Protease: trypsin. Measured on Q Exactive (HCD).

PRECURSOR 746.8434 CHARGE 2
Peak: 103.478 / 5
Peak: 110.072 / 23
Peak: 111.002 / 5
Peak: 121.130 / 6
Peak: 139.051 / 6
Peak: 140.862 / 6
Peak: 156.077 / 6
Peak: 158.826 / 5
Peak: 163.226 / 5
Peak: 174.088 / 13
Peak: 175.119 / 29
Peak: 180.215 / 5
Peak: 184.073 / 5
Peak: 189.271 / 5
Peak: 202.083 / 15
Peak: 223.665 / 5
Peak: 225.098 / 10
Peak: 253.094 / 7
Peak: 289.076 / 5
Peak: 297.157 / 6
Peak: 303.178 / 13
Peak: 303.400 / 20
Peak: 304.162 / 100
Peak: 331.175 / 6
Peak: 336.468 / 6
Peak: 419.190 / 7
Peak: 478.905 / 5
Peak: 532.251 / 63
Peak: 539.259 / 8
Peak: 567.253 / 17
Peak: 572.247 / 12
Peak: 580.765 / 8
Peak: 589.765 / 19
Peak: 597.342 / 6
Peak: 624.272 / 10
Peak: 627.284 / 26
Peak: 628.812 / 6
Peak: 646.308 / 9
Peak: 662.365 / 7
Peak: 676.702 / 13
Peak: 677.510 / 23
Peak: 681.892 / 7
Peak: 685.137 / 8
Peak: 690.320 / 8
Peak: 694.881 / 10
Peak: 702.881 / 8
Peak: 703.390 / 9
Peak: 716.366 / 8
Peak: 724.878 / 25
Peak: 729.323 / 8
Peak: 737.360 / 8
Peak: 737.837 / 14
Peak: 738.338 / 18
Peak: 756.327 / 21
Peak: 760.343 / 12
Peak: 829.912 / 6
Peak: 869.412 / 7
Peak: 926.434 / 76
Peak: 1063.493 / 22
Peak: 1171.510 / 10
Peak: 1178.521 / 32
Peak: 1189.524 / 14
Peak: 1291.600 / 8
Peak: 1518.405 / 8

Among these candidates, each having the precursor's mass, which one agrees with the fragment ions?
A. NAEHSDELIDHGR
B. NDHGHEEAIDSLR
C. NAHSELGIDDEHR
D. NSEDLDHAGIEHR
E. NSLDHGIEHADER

Choice E (NSLDHGIEHADER). Matched b and y ions per candidate: 1 for A, 1 for B, 1 for C, 4 for D and 18 for E.

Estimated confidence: 0.99
Peak labels: 110.072 = H immonium, 174.088 = a2, 175.119 = y1, 184.073 = b2-H2O, 202.083 = b2, 225.098 = int(DH-CO), 253.094 = int(DH), 297.157 = b3-H2O, 304.162 = y2, 419.190 = y3, 532.251 = y9(2+), 539.259 = a5, 567.253 = b5, 589.765 = y10(2+), 624.272 = b6, 627.284 = y5, 646.308 = y11(2+), 737.360 = b7, 737.837 = precursor-H2O(2+), 738.338 = precursor-H2O(2+) isotope, 756.327 = y6, 869.412 = y7, 926.434 = y8, 1063.493 = y9, 1171.510 = b11-H2O, 1178.521 = y10, 1189.524 = b11, 1291.600 = y11